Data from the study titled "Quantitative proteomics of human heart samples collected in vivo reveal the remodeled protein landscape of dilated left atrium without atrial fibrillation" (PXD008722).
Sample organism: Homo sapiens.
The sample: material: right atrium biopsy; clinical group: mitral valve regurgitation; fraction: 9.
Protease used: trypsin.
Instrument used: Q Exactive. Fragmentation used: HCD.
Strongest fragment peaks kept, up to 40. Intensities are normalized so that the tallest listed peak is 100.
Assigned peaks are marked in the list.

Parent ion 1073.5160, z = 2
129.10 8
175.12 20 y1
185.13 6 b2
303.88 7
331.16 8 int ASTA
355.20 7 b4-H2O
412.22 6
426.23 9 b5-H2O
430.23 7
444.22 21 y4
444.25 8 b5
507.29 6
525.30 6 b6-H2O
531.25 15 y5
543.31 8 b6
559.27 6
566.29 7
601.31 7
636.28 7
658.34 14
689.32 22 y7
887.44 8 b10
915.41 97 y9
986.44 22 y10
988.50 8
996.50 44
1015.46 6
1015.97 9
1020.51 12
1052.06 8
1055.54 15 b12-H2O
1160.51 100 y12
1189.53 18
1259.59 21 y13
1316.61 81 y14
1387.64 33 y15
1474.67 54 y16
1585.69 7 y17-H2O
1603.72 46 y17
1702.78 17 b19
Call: LASTAVESAGVSSAPEGTSPGDR [99%]
Modified residues: none
Formula: C87H144N26O37
Calculated monoisotopic mass: 2145.0186 Da
Intensity explained: 78%
Source protein: Coiled-coil domain-containing protein 8 (CCDC8, Q9H0W5)
Location: 226-248
Organism: Homo sapiens
Precursor neutral mass: 2145.017 Da
Residues whose order the peaks leave open: L1-A2, S3-A5, P15-E16, G17-T18, P20-D22